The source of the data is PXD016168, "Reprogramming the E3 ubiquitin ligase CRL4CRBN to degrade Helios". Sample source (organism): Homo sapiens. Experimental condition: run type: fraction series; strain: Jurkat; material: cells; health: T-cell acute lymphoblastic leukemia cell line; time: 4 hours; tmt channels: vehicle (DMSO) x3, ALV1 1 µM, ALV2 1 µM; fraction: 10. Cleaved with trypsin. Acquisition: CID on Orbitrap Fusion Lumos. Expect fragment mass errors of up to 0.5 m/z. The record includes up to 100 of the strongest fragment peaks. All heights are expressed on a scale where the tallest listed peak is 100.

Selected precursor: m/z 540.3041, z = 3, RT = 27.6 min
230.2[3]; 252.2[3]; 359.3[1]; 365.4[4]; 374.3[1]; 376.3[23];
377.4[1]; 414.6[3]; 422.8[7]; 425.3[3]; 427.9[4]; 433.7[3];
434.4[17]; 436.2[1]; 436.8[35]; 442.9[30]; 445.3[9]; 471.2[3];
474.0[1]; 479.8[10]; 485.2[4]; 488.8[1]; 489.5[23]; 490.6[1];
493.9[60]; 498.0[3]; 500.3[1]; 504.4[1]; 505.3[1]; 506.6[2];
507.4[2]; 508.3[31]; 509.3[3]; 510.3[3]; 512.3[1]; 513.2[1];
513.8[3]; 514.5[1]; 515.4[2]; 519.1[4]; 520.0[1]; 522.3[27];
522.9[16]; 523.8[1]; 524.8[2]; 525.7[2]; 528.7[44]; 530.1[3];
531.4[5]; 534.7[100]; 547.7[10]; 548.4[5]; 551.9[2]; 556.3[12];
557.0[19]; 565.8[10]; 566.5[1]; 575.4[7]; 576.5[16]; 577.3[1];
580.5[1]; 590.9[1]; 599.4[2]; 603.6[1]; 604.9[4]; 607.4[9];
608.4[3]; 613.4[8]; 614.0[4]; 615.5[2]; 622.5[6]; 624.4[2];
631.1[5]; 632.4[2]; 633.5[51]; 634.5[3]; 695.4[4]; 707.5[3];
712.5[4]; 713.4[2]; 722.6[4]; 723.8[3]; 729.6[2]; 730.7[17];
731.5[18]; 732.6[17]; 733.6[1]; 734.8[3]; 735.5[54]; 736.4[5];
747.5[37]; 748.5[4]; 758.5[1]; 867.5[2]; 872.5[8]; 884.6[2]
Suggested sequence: [TMT6plex]-YDVQHNGSLK[TMT6plex] [99%]
PTMs: a TMT 6/10/11-plex tag on the N-terminus and a TMT 6/10/11-plex tag on K10; Bond coverage: 8 of 9; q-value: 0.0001; Order taken from the database: Y1-D2
Identified fragments: 376.3 -> y1, 377.4 -> y1 iso1, 436.8 -> b5^2+, 442.9 -> y6^2+, 489.5 -> y2, 490.6 -> y2 iso1, 493.9 -> b6^2+, 508.3 -> b2, 509.3 -> b2 iso1, 522.3 -> b7^2+, 534.7 -> parent-H2O^3+, 556.3 -> y8^2+, 565.8 -> b8^2+, 576.5 -> y3, 577.3 -> y3 iso1, 607.4 -> b3, 608.4 -> b3 iso1, 613.4 -> b9-H2O^2+, 622.5 -> b9^2+, 633.5 -> y4, 634.5 -> y4 iso1, 735.5 -> b4, 736.4 -> b4 iso1, 747.5 -> y5, 748.5 -> y5 iso1, 872.5 -> b5, 884.6 -> y6